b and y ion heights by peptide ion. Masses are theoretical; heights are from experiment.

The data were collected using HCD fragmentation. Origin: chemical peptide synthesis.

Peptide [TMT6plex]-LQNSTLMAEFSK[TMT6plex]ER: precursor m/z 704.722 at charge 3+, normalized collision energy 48
175.119  83 "y1+"
304.162  11 "y2+"
331.213  48 "y3++"
343.254  100 "b1+"
374.729  2 "y4++"
448.264  7 "y5++"
471.313  63 "b2+"
585.356  38 "b3+"
661.419  2 "y3+"
672.388  27 "b4+"
748.451  5 "y4+"
773.435  29 "b5+"
886.520  12 "b6+"
895.520  7 "y5+"
1017.560  4 "b7+"
1024.562  3 "y6+"
1095.600  5 "y7+"
1226.640  5 "y8+"
1339.724  2 "y9+"

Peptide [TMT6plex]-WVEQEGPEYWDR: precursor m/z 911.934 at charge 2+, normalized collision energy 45
175.119  100 "y1+"
290.146  11 "y2+"
416.250  80 "b1+"
476.225  8 "y3+"
515.318  32 "b2+"
639.289  19 "y4+"
644.361  32 "b3+"
772.419  16 "b4+"
865.384  5 "y6+"
901.462  8 "b5+"
922.405  13 "y7+"
958.483  11 "b6+"
1051.448  1 "y8+"
1179.506  1 "y9+"
1184.578  1 "b8+"
1308.549  1 "y10+"

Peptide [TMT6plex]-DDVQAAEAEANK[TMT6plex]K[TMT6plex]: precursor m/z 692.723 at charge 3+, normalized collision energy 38
345.197  27 "b1+"
367.270  5 "y2++"
376.276  28 "y1+"
424.292  4 "y3++"
459.810  20 "y4++"
460.224  100 "b2+"
524.332  7 "y5++"
559.292  38 "b3+"
559.850  16 "y6++"
624.372  6 "y7++"
659.890  8 "y8++"
687.351  43 "b4+"
695.409  12 "y9++"
733.534  7 "y2+"
758.388  26 "b5+"
759.438  12 "y10++"
808.972  5 "y11++"
829.425  20 "b6+"
847.577  10 "y3+"
850.946  3 "b12++"
866.486  4 "y12++"
918.614  11 "y4+"
958.468  20 "b7+"
1029.505  8 "b8+"
1047.656  6 "y5+"
1118.693  7 "y6+"
1158.548  7 "b9+"
1318.773  3 "y8+"

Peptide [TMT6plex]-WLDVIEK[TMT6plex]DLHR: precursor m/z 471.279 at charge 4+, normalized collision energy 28
175.119  4 "y1+"
213.135  3 "y3++"
312.178  5 "y2+"
342.868  3 "y6+++"
380.563  15 "y7+++"
413.585  5 "y8+++"
416.250  6 "b1+"
425.262  7 "y3+"
449.277  24 "y5++"
451.928  1 "y9+++"
513.798  100 "y6++"
529.334  10 "b2+"
540.289  7 "y4+"
570.340  74 "y7++"
619.875  13 "y8++"
644.361  48 "b3+"
677.388  6 "y9++"
729.424  2 "b8++"
743.429  29 "b4+"
856.513  2 "b5+"

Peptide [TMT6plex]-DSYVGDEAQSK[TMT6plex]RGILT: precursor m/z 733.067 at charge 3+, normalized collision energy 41
120.066  5 "y1+"
233.150  11 "y2+"
345.197  100 "b1+"
432.229  58 "b2+"
458.811  3 "y6++"
502.327  3 "y7++"
559.356  9 "y5+"
595.292  81 "b3+"
601.875  18 "y9++"
666.396  31 "y10++"
694.361  32 "b4+"
723.909  2 "y11++"
751.382  15 "b5+"
752.420  9 "y12++"
801.954  4 "y13++"
819.922  4 "b11++"
866.409  61 "b6+"
883.486  4 "y14++"
916.614  1 "y6+"
927.002  11 "y15++"
995.452  20 "b7+"
1066.489  8 "b8+"
1131.705  2 "y8+"
1194.548  3 "b9+"
1202.742  3 "y9+"

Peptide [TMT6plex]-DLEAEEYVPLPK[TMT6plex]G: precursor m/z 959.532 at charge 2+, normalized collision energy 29
345.197  14 "b1+"
433.297  2 "y2+"
458.281  8 "b2+"
530.350  93 "y3+"
587.324  22 "b3+"
643.434  5 "y4+"
658.361  12 "b4+"
740.487  100 "y5+"
787.404  17 "b5+"
839.555  15 "y6+"
916.446  28 "b6+"
922.016  18 "b12++"
1002.619  9 "y7+"
1079.509  38 "b7+"
1131.661  6 "y8+"
1178.578  59 "b8+"
1260.704  4 "y9+"
1275.631  2 "b9+"
1331.741  5 "y10+"
1388.715  12 "b10+"
1460.783  2 "y11+"
1573.867  2 "y12+"

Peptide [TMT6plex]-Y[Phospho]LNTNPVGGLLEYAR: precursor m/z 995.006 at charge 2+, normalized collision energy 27
175.119  34 "y1+"
246.156  16 "y2+"
409.219  50 "y3+"
473.200  42 "b1+"
538.262  21 "y4+"
586.284  25 "b2+"
651.346  20 "y5+"
700.327  25 "b3+"
764.430  6 "y6+"
801.375  19 "b4+"
821.452  19 "y7+"
878.473  50 "y8+"
915.417  100 "b5+"
1012.470  3 "b6+"
1074.594  89 "y10+"
1111.539  33 "b7+"
1168.560  13 "b8+"
1188.637  17 "y11+"
1225.582  5 "b9+"
1289.685  13 "y12+"
1338.666  8 "b10+"
1403.728  16 "y13+"
1451.750  10 "b11+"
1516.812  14 "y14+"
1580.792  17 "b12+"
1814.893  9 "b14+"

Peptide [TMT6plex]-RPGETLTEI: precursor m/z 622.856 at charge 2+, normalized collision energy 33
132.102  5 "y1+"
335.198  7 "b4++"
362.192  5 "y3+"
385.722  11 "b5++"
386.271  12 "b1+"
442.264  14 "b6++"
475.276  5 "y4+"
492.787  27 "b7++"
557.309  100 "b8++"
669.388  3 "b4+"
859.441  5 "y8+"
883.520  11 "b6+"
984.568  6 "b7+"
1113.610  6 "b8+"

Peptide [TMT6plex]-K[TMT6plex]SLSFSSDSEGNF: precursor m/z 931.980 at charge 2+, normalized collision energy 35
166.086  4 "y1+"
280.129  7 "y2+"
337.151  2 "y3+"
554.842  14 "b6++"
587.428  13 "b1+"
598.358  9 "b7++"
655.871  100 "b8++"
674.460  8 "b2+"
699.387  32 "b9++"
763.909  29 "b10++"
787.544  7 "b3+"
792.419  22 "b11++"
849.441  16 "b12++"
874.576  10 "b4+"
1021.645  5 "b5+"
1108.677  6 "b6+"
1310.736  6 "b8+"